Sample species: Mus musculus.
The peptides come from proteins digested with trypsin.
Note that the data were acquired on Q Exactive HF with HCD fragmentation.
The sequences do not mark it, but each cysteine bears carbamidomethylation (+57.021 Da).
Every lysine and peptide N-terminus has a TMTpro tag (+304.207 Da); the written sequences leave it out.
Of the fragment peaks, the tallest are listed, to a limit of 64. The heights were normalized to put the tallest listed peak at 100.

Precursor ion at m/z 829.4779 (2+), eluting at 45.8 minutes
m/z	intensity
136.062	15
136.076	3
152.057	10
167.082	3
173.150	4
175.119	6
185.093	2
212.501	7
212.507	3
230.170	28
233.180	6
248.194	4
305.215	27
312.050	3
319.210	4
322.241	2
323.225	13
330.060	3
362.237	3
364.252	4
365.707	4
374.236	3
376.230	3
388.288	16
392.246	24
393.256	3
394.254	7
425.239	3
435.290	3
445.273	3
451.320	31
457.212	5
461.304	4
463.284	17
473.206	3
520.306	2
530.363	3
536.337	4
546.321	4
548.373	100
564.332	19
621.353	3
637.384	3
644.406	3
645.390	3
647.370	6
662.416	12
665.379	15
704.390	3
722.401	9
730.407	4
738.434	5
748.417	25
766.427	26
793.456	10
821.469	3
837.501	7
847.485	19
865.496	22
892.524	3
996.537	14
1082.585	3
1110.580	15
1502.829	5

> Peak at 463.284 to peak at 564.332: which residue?
Observed difference: 101.048. Matching residue: threonine (T). Residue mass: 101.048.

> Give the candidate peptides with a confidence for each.
SATTTVMNPK (near certain, 99%)

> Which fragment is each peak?
mz,ion
305.215,intact tag
364.252,a1+
392.246,b1+
435.290,a2+
445.273,b2-H2O+
451.320,y1+
463.284,b2+
530.363,y2-H2O+
536.337,a3+
546.321,b3-H2O+
548.373,y2+
564.332,b3+
637.384,a4+
644.406,y3-H2O+
645.390,y3-NH3+
647.370,b4-H2O+
662.416,y3+
665.379,b4+
738.434,a5+
748.417,b5-H2O+
766.427,b5+
793.456,y4+
837.501,a6+
847.485,b6-H2O+
865.496,b6+
892.524,y5+
996.537,b7+
1082.585,a8+
1110.580,b8+

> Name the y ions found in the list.
y1, y2, y3, y4 and y5.

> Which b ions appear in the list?
b1, b2, b3, b4, b5, b6, b7 and b8.

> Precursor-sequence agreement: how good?
Calc. m/z 829.4756, error +2.8 ppm.

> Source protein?
Integrin beta-2 (Itgb2, P11835), residues 758 to 767.